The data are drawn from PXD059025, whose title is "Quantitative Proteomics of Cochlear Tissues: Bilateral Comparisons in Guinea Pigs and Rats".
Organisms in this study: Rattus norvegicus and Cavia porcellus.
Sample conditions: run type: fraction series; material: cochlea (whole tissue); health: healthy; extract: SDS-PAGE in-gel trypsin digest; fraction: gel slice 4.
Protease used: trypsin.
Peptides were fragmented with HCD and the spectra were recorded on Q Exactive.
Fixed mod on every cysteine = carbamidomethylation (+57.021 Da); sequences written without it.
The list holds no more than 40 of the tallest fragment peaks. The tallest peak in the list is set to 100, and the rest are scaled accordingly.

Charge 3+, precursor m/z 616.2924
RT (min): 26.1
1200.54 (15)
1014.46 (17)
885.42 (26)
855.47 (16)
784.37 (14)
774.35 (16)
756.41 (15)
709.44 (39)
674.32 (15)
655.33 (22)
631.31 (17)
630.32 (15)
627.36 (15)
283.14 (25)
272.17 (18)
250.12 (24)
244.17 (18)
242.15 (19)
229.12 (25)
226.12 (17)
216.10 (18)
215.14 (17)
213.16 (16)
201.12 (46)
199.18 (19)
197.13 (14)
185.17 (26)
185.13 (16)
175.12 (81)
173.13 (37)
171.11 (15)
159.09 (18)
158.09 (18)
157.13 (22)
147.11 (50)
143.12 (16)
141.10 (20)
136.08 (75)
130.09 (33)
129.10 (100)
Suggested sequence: NYQQIWETEGAHSQR [fairly confident]
Modifications: none
Molecular formula: C79H115N25O27
Monoisotopic mass: 1845.8394 Da
Explained intensity: 30%
Bonds covered: 6 of 14
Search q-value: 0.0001
Protein match: Acyl-coenzyme A oxidase (ACOX2, H0V8F5)
Position in protein: 454-468
Organism: Cavia porcellus
Precursor neutral mass: 1845.855 Da
Fragment matches: 175.12 is y_1, 655.33 is y_6, 784.37 is y_7, 885.42 is y_8, 1014.46 is y_9, 1200.54 is y_10, 158.09 is y_1-NH3, 250.12 is a_2, 136.08 is imm. Y, 159.09 is imm. W